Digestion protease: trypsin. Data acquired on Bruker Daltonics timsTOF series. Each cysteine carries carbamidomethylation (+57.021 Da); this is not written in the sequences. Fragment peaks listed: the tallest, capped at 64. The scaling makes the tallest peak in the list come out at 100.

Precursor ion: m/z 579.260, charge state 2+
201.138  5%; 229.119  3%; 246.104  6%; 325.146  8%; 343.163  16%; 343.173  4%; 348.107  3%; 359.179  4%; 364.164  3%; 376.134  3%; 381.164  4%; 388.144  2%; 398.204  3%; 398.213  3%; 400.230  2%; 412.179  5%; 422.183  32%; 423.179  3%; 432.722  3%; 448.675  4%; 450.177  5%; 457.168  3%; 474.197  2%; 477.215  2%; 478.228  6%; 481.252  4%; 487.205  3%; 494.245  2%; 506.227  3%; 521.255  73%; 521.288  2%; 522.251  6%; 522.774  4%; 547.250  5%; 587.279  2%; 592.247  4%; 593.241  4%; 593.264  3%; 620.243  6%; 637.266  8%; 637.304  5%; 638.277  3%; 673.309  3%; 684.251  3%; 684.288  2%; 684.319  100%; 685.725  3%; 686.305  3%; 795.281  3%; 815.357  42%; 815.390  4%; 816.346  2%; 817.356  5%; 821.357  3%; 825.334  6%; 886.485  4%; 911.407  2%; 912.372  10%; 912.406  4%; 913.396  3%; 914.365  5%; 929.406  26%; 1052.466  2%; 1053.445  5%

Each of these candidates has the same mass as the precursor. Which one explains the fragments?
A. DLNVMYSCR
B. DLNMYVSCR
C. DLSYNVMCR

B, that is, DLNMYVSCR.

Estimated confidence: 0.99
Matched peaks: 229.12 = b2, 325.15 = b3-H2O, 343.16 = b3, 359.18 = int(LNM), 422.18 = y3, 474.20 = b4, 521.26 = y4, 620.24 = b5-NH3, 637.27 = b5, 684.32 = y5, 815.36 = y6, 912.37 = y7-NH3, 929.41 = y7